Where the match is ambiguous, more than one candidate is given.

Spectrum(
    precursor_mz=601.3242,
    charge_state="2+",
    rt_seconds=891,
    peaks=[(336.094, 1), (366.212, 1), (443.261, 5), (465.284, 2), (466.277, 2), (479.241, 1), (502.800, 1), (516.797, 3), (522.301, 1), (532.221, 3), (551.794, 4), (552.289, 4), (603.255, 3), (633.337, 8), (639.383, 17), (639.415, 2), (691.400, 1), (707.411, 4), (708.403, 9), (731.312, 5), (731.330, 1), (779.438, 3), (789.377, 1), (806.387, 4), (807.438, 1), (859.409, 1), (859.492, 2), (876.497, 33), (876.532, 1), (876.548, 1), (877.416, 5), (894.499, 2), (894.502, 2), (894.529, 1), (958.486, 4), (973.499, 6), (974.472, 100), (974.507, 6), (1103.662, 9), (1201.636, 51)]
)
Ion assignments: 443.261 = y4, 639.383 = y6, 806.387 = y7, 877.416 = y8, 974.472 = y9, 551.794 = y10(2+), 958.486 = b9, 708.403 = y7-H3PO4, 779.438 = y8-H3PO4, 859.409 = y8-H2O, 876.497 = y9-H3PO4, 502.800 = y10-H3PO4(2+), 465.284 = b5-H3PO4, 1201.636 = prec, 336.094 = int. PAS(ph), 532.221 = int. PAS(ph)PV, 603.255 = int. PAS(ph)PVA
Putative peptide: VKPAS(ph)PVAQPK
Confidence: 99%
Elemental formula: C51H89N14O17P
Precursor error: +5.9 ppm
Share of listed intensity explained: 79%
Protein: RNA-binding protein 33 (RBM33, Q96EV2)
Position in protein: 761-771
Organism: Homo sapiens
Neutral mass: 1200.634 Da
Residues whose order the peaks leave open: P6-V7, A8-Q9, P10-K11

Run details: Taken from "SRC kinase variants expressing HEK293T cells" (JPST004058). The origin of the sample is Homo sapiens. Experimental condition: strain: HEK293T; material: cell lysate; extract: TiO2 phosphopeptide enrichment. Peptides were generated by digestion with trypsin.